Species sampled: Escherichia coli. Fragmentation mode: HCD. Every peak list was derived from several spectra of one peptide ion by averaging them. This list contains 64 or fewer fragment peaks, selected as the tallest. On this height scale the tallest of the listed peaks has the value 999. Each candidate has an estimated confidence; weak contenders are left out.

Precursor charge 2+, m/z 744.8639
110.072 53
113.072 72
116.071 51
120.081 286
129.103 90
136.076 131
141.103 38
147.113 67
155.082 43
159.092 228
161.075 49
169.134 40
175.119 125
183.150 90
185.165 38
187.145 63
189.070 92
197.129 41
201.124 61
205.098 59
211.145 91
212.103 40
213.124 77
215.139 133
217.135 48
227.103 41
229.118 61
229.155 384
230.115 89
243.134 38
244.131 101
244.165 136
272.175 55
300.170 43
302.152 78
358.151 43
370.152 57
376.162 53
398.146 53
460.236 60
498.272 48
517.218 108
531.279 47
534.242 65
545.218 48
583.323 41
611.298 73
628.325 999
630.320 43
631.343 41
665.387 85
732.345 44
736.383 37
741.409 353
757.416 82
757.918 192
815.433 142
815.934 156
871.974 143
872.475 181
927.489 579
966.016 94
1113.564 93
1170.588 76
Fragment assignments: [(175.119, "y1"), (460.236, "y4"), (628.325, "y6"), (741.409, "y7"), (927.489, "y8"), (1113.564, "y9"), (1170.588, "y10"), (205.098, "b2"), (376.162, "b4"), (611.298, "y6-NH3"), (358.151, "b4-H2O"), (545.218, "b5-NH3"), (155.082, "int GP"), (183.150, "int LP-CO"), (211.145, "int LP"), (272.175, "int WL-CO"), (300.170, "int WL"), (120.081, "immonium F"), (159.092, "immonium W")]
Peptide: FGNGWWLPAGPMR (prob. 99%)
Modified residues: none | Calculated mass: 1487.7132 Da | Intensity explained: 47% | Bonds covered: 8 of 12 | Protein: Tetraacyldisaccharide 4'-kinase (lpxK, P27300) | Position in protein: 170-182 | Order not shown by the fragments: F1-G2, P8-A9, G10-M12